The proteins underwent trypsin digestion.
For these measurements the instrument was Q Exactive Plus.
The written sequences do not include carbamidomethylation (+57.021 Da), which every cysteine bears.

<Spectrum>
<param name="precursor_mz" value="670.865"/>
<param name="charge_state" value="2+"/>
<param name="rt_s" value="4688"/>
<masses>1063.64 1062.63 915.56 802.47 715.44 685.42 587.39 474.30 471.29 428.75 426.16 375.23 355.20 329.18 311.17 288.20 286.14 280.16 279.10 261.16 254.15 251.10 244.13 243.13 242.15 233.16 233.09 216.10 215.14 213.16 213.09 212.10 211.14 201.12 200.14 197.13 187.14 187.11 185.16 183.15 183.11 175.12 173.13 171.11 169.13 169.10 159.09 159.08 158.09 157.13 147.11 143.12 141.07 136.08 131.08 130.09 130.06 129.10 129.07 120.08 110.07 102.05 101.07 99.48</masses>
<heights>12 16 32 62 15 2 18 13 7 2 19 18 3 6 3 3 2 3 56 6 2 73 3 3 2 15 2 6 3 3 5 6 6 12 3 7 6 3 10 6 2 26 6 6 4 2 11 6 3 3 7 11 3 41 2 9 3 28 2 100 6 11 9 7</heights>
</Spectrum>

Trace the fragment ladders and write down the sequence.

The precursor sits at m/z 670.865 with charge 2+, so the neutral mass is 1339.715 Da.

y series, read from the C-terminus, beginning at water plus a proton (19.018):
y1 175.12: +156.10 = R
y2 288.20: +113.08 = L/I
y3 375.23: +87.03 = S
y4 474.30: +99.07 = V
y5 587.39: +113.09 = L/I
y6 715.44: +128.05 = Q
y7 802.47: +87.03 = S
y8 915.56: +113.09 = L/I
y9 1062.63: +147.07 = F
Between the last y ion and the whole peptide (MH+): 278.09 = possibly D + Y, or F + M, or M + M(+15.99)

Here is the b series, read from the N-terminus and starting from a proton (1.007):
b2 279.10: +278.09 = possibly D + Y, or F + M, or M + M(+15.99)
b3 426.16: +147.06 = F

Sequence with mass gaps: (278.09 Da)FLSQLVSLR. I and L are not distinguished.

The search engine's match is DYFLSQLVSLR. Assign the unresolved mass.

278.09: DY, 278.090 by calculation
The whole peptide comes to 1339.714 Da, against 1339.715 measured.

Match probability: 99%
Identified fragments: 101.07 (imm Q) | 120.08 (imm F) | 136.08 (imm Y) | 158.09 (y(1)-NH3+) | 169.10 (int VS-H2O) | 173.13 (int LS-CO) | 175.12 (y(1)+) | 183.11 (int LS-H2O) | 185.16 (int LV-CO) | 187.11 (int VS) | 201.12 (int LS) | 213.16 (int LV) | 216.10 (int SQ) | 233.16 (int FL-CO) | 242.15 (int QL) | 251.10 (a(2)+) | 261.16 (int FL) | 279.10 (b(2)+) | 288.20 (y(2)+) | 311.17 (int LSQ-H2O) | 329.18 (int LSQ) | 375.23 (y(3)+) | 426.16 (b(3)+) | 474.30 (y(4)+) | 587.39 (y(5)+) | 715.44 (y(6)+) | 802.47 (y(7)+) | 915.56 (y(8)+) | 1062.63 (y(9)+)